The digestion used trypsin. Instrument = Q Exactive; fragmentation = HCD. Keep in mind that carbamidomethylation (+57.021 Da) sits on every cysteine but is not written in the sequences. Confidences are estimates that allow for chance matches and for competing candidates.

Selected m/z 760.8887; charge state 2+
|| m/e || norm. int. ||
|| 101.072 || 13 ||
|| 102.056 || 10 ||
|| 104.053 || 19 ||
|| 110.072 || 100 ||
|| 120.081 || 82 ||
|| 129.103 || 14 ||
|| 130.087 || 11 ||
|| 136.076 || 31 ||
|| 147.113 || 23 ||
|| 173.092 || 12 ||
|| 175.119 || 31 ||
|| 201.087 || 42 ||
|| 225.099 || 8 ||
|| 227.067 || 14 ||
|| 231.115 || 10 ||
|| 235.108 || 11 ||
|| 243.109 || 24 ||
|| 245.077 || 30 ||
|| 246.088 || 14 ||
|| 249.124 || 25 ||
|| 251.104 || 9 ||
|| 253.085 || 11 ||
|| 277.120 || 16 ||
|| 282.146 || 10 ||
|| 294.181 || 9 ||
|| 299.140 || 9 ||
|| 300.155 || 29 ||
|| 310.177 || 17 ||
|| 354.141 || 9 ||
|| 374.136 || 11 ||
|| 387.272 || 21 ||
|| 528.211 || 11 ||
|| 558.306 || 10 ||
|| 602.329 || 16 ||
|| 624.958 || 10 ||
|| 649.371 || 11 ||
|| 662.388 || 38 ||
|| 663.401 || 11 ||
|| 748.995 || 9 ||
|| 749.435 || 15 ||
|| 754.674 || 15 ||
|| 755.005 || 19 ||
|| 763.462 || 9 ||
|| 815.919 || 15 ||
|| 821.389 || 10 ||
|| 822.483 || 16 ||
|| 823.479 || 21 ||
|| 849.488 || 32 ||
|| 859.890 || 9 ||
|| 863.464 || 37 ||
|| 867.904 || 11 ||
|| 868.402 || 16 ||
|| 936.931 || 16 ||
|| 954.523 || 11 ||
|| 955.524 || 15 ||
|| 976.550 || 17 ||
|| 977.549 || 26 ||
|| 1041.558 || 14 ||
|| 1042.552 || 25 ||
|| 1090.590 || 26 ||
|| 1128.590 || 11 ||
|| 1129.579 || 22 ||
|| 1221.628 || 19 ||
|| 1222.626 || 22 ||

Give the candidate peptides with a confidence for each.
1. EAVMNINSPGTLFK	probable

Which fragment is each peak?
a1 (102.056); imm M (104.053); imm F (120.081); y1-18 (129.103); y1-17 (130.087); y1 (147.113); a2 (173.092); b2 (201.087); b3-18 (282.146); y2 (294.181); b3 (300.155); b5-17 (528.211); y6 (662.388); y8 (863.464); y9 (976.550); y10 (1090.590); y11 (1221.628); y11+i (1222.626)
Probable co-eluting peptide: EFMHCQDTDHQSLFDLVR [z=3] - y1 (175.119); b2 (277.120); y3 (387.272); y5 (649.371); y7 (849.488); y8 (977.549)